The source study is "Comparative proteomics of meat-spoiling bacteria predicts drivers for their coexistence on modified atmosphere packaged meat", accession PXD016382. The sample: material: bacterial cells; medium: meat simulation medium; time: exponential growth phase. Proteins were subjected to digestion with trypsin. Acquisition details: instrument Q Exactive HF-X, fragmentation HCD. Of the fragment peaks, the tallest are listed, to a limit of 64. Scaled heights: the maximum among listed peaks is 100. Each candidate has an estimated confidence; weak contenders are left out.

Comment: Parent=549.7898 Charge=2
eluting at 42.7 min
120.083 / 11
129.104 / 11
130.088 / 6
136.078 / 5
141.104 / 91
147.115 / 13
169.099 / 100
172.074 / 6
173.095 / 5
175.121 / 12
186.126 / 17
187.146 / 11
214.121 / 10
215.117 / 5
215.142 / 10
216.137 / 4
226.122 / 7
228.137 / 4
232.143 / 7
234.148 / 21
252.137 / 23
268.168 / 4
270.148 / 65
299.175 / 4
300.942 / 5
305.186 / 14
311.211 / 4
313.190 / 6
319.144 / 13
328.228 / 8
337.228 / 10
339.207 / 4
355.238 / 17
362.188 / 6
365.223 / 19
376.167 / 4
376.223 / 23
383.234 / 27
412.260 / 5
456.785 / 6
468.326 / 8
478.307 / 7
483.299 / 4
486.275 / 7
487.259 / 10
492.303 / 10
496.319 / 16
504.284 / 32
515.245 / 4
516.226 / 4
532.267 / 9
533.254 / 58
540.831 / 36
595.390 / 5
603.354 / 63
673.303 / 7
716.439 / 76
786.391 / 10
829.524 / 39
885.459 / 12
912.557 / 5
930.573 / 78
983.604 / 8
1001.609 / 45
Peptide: NVVLYYDGR
Match probability: 90%
Other possibilities: n/a
Mods: none
Calculated monoisotopic mass: 1097.5506 Da
Precursor mass error: +13.2 ppm
Observed mass: 1097.565 Da
Residues whose order the peaks leave open: N1-V2, Y5-D7
Ions assigned: 136.078 immonium Y, 175.121 y1, 186.126 a2, 214.121 b2, 215.117 y2-NH3, 232.143 y2, 313.190 b3, 673.303 y5, 786.391 y6, 885.459 y7